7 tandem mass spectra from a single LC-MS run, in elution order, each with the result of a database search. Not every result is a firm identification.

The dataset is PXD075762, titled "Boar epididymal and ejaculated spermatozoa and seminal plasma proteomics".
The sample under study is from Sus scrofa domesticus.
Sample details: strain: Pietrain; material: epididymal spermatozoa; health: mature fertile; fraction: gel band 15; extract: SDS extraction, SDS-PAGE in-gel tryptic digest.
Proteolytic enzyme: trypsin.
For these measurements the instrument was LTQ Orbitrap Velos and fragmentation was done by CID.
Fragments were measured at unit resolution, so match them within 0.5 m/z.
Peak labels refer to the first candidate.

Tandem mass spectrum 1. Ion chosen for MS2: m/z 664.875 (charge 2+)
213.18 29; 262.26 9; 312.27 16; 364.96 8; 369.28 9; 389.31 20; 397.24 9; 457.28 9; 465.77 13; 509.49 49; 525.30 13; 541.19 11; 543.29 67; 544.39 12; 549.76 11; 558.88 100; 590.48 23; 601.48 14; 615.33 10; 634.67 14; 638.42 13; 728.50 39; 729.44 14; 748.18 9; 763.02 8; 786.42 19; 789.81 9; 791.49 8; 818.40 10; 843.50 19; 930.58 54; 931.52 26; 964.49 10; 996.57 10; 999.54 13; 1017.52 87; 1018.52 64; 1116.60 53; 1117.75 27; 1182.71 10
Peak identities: 262.26 y(2), 543.29 y(5), 728.50 y(7), 364.96 y(7)++, 843.50 y(8), 930.58 y(9), 465.77 y(9)++, 1017.52 y(10), 509.49 y(10)++, 1116.60 y(11), 558.88 y(11)++, 615.33 y(12)++, 213.18 b(2), 312.27 b(3), 601.48 b(6), 786.42 b(8), 996.57 b(10), 1182.71 b(12), 525.30 y(5)-H2O, 999.54 y(10)-H2O, 544.39 y(5) 13C, 729.44 y(7) 13C, 931.52 y(9) 13C, 1018.52 y(10) 13C, 1117.75 y(11) 13C
Proposed peptide: VLVSSDGKPLADK (confidence 0.99)
Monoisotopic mass: 1327.7347 Da
Backbone bonds with an ion: 10 of 12
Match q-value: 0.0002

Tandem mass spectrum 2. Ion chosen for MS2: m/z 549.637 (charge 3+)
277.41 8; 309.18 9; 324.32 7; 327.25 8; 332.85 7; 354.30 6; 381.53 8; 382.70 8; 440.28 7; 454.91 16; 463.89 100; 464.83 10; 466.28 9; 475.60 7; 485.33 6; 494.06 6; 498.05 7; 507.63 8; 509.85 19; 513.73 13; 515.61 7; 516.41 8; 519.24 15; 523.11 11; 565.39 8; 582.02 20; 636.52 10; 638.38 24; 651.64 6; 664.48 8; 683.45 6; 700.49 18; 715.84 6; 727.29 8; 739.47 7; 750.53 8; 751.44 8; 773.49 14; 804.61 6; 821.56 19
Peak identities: no ion series assigned
Proposed peptide: unidentified

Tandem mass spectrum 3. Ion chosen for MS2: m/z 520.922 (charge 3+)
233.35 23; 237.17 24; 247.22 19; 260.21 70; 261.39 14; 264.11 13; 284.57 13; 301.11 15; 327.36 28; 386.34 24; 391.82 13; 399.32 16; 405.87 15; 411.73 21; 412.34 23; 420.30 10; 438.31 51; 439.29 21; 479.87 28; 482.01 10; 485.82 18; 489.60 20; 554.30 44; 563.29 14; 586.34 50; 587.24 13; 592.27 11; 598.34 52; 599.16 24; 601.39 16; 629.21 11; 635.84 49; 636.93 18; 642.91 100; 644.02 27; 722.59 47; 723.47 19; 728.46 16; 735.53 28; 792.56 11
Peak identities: no ion series assigned
Proposed peptide: unassigned

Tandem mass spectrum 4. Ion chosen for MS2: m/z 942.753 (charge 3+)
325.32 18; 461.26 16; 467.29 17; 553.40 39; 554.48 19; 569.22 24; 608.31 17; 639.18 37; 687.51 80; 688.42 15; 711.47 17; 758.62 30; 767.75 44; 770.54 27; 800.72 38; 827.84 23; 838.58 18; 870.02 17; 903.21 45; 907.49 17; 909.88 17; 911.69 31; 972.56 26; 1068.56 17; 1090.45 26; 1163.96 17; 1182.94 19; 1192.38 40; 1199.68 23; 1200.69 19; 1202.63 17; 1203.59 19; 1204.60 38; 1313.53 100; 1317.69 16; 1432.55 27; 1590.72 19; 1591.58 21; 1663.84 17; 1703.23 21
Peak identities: no ion series assigned
Proposed peptide: no peptide assigned

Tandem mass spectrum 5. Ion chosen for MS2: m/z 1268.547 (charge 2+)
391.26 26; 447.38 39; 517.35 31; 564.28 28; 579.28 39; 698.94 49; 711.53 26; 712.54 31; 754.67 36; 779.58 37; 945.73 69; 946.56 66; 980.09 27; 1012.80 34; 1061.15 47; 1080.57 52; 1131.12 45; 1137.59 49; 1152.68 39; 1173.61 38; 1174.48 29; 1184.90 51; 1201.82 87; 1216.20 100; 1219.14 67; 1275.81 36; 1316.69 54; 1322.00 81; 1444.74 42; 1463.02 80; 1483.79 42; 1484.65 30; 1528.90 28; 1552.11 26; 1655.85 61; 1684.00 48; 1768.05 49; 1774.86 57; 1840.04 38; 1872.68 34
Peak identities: 579.28 y(6), 945.73 y(9), 1483.79 y(13), 1684.00 y(15), 1131.12 y(20)++, 391.26 y(4)-H2O, 1484.65 y(13) 13C
Proposed peptide: M(ox)GAPEYGMAEYLFDKHTLGSSES (confidence 0.75); MGAPEYGM(ox)AEYLFDKHTLGSSES (confidence 0.15)

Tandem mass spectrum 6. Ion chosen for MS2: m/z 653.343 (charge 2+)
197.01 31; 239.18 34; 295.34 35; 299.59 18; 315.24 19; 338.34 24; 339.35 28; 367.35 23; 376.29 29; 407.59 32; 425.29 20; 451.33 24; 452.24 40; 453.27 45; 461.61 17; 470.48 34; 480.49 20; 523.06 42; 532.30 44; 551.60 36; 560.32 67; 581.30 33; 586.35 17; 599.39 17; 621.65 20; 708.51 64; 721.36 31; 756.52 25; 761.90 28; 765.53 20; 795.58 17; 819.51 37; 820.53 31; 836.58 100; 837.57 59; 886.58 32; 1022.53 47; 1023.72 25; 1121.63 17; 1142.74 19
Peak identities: 338.34 y(2), 451.33 y(3), 708.51 y(6), 836.58 y(7), 1022.53 y(8), 560.32 y(9)++, 470.48 b(3), 756.52 b(6), 532.30 y(4)-H2O, 452.24 b(3)-H2O, 581.30 b(4)-NH3, 837.57 y(7) 13C, 1023.72 y(8) 13C
Proposed peptide: WPWQASVLYR (confidence 0.90)
Monoisotopic mass: 1304.6666 Da
Backbone bonds with an ion: 7 of 9
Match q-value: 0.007

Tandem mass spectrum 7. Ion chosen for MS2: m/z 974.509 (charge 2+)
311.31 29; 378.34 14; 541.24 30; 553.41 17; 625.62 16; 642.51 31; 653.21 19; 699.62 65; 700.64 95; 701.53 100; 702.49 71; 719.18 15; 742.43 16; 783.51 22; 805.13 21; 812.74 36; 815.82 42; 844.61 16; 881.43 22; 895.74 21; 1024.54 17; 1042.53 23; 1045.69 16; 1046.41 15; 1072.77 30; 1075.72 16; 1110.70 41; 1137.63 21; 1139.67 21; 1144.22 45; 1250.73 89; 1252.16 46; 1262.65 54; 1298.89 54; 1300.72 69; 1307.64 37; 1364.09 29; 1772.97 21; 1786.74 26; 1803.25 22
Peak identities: no ion series assigned
Proposed peptide: no confident match